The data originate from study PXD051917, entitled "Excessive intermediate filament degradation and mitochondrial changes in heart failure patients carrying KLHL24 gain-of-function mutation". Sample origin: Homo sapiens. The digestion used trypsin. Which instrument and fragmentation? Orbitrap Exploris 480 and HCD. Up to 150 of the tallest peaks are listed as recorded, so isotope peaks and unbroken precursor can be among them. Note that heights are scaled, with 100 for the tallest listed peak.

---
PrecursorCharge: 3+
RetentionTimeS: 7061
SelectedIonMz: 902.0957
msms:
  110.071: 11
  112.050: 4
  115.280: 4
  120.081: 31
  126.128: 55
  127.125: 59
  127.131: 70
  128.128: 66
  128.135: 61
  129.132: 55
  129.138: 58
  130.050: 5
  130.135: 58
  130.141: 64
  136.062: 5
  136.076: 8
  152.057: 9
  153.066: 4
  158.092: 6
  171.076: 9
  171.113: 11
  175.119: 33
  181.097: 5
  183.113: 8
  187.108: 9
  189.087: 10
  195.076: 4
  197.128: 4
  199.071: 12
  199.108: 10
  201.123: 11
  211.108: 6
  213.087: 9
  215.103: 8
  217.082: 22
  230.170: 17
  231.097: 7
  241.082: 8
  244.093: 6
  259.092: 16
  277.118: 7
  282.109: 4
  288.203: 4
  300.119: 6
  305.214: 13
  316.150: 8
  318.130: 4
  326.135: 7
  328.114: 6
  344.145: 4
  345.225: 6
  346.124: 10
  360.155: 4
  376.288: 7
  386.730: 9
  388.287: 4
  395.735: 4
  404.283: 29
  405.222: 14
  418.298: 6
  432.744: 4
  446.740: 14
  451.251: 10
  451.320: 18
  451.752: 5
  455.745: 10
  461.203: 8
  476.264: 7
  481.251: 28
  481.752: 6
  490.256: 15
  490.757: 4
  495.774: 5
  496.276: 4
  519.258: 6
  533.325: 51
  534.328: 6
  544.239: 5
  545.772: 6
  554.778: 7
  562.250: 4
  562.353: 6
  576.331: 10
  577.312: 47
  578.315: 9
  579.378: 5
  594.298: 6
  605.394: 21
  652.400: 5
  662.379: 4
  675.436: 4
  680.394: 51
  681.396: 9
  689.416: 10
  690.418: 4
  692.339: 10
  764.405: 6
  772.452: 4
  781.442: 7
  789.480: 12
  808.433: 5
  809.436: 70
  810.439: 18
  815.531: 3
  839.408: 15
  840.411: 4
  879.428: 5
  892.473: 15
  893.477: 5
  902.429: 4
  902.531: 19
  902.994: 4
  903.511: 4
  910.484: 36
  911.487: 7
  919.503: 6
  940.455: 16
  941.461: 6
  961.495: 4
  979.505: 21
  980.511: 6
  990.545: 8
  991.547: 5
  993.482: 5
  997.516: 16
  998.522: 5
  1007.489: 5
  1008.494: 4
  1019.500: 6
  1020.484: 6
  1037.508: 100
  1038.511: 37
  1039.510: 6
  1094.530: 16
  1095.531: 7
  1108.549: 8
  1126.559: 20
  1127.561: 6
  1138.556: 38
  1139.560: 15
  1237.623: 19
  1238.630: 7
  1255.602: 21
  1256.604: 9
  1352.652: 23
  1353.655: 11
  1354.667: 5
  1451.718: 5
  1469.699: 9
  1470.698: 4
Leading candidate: (tmtpro)-DGVLTEAMMDAC(cam)VQDAVQQYR
Confidence: 90%
Other contenders: none
Mods: a TMTpro tag on the N-terminus and carbamidomethylation on C12; Calculated mass: 2703.2627 Da; Intensity explained: 31%; Bond coverage: 9 of 20; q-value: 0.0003; Protein match: ATPase family AAA domain-containing protein 3B (ATAD3B, Q5T9A4); Species: Homo sapiens
Peak labels: 175.119 [y1 +R] | 594.298 [y4 +QQY] | 764.405 [y6 +AV] | 879.428 [y7 +D] | 1007.489 [y8 +Q] | 576.331 [b3 +(tmtpro)-DGV] | 689.416 [b4 +L] | 919.503 [b6 +TE] | 990.545 [b7 +A] | 158.092 [y1-NH3] | 772.452 [b5-H2O] | 136.076 [Y immonium] | 305.214 [cleaved tag] | 126.128 [reporter] | 127.125 [reporter] | 127.131 [reporter] | 128.128 [reporter] | 128.135 [reporter] | 129.132 [reporter] | 129.138 [reporter] | 130.135 [reporter] | 130.141 [reporter] | 690.418 [b4 13C] | 991.547 [b7 13C] | 1008.494 [y8 13C]